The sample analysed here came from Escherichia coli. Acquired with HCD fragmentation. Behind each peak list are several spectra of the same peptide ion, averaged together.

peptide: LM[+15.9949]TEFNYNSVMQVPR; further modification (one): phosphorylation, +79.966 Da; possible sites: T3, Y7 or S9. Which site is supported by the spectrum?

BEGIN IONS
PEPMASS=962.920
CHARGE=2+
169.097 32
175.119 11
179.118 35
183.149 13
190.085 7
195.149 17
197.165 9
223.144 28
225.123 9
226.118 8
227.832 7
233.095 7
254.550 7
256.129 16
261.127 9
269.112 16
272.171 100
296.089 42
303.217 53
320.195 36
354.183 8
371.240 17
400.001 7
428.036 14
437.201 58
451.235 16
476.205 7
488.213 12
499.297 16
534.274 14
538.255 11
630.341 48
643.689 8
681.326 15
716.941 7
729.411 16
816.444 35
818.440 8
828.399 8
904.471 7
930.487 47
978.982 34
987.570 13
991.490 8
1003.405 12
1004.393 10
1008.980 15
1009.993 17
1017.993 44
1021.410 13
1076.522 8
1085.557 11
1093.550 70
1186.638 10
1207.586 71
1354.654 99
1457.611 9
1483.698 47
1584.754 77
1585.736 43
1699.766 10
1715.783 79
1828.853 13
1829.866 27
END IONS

The modification sits at T3, so the peptide is LM[+15.9949]T[+79.9663]EFNYNSVMQVPR. Supporting ion data: y9 at 1093.550, y10 at 1207.586 and y11 at 1354.654. Fit: T3, not Y7. ion(s): y9 at 1093.550, y10 at 1207.586 and y11 at 1354.654 | fits: T3 | does not fit: S9.

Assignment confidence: near certain
Peak identities:
y2 272.171
y11 1354.654
y10 1207.586
y9 1093.550
y5 630.341
y8 930.487
y12 1483.698
y7 816.444
y3 371.240
y4 499.297
y6 729.411
y1 175.119
b2 261.127
y9-NH3 1076.522